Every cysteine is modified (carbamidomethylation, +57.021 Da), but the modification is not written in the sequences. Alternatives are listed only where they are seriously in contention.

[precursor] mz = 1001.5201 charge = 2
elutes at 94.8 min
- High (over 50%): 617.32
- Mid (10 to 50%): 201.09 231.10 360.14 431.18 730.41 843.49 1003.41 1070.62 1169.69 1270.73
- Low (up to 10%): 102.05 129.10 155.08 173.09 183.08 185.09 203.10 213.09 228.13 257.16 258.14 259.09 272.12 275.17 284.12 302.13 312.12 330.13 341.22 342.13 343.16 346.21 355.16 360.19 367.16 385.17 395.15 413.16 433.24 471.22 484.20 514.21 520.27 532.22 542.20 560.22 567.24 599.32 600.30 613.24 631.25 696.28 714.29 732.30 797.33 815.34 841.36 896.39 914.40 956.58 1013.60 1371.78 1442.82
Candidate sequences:
1) TEEAEATTVGGILLPSSAQK [0.99]
PTMs: none | Monoisotopic mass: 2001.0266 Da | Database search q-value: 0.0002 | Precursor neutral mass: 2001.026 Da
Peak labels:
102.05 → imm E
129.10 → y1-H2O
155.08 → int AT-H2O
173.09 → int AT
183.08 → int EA-H2O
185.09 → int PS
201.09 → int EA
203.10 → a2
213.09 → b2-H2O
228.13 → int GGI
231.10 → b2
257.16 → y2-H2O
258.14 → y2-NH3
259.09 → int EE
272.12 → int AEA
275.17 → y2
284.12 → int EAT-H2O
302.13 → int EAT
312.12 → int EEA-H2O
330.13 → int EEA
341.22 → int GGIL
342.13 → b3-H2O
343.16 → int PSSA
346.21 → y3
360.14 → b3
413.16 → b4-H2O
431.18 → b4
433.24 → y4
471.22 → int PSSAQ
520.27 → y5
532.22 → a5
542.20 → b5-H2O
560.22 → b5
599.32 → y6-H2O
600.30 → y6-NH3
613.24 → b6-H2O
617.32 → y6
631.25 → b6
714.29 → b7-H2O
730.41 → y7
732.30 → b7
815.34 → b8-H2O
843.49 → y8
914.40 → b9-H2O
956.58 → y9
1013.60 → y10
1070.62 → y11
1169.69 → y12
1270.73 → y13
1371.78 → y14
1442.82 → y15

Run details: This sample is of Chlorella vulgaris origin. Pellets bead-homogenised in TRIS/NaCl/TCEP buffer with CHAPS rinse; acetone precipitation, TCEP reduction, iodoacetamide alkylation, trypsin digestion, C18 stage-tip desalting; nano-LC reversed-phase C18 245 min gradient on Q Exactive, DDA Top10 HCD, label-free. Recorded for this sample: material: whole cells; treatment: spark discharge; extract: pellet; time: directly processed. The peptides come from proteins digested with trypsin. Recorded with HCD fragmentation (instrument: Q Exactive).